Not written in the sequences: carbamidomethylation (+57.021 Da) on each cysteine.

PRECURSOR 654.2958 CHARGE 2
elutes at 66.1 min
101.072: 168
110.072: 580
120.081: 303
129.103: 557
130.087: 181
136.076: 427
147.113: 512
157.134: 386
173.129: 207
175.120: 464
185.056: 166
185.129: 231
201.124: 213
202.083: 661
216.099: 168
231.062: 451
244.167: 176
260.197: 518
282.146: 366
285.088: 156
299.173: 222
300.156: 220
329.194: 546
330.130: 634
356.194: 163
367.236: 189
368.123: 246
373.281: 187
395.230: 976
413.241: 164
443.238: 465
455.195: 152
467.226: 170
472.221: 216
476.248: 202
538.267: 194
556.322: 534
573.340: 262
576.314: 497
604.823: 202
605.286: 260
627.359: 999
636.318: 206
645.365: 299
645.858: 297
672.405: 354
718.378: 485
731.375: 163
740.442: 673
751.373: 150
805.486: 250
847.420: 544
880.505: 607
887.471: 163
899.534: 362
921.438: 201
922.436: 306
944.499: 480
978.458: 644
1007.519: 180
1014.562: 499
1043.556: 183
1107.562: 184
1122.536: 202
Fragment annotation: [(129.10, "y1-H2O+"), (130.09, "y1-NH3+"), (147.11, "y1+"), (231.06, "b2+"), (330.13, "b3+"), (476.25, "y4+"), (605.29, "y5+"), (718.38, "y6+"), (847.42, "y7+"), (978.46, "y8+")]
Possible peptides:
- DDVMELENTNK 0.99
Chemical formula: C52H86N14O23S
Monoisotopic mass: 1306.5711 Da
Precursor error: +4.5 ppm
Matched intensity: 20%
Cleavages seen: 7 of 10
Residues the ladder does not order: N8-N10

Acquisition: Peptides were generated by digestion with trypsin. Frag. method: HCD.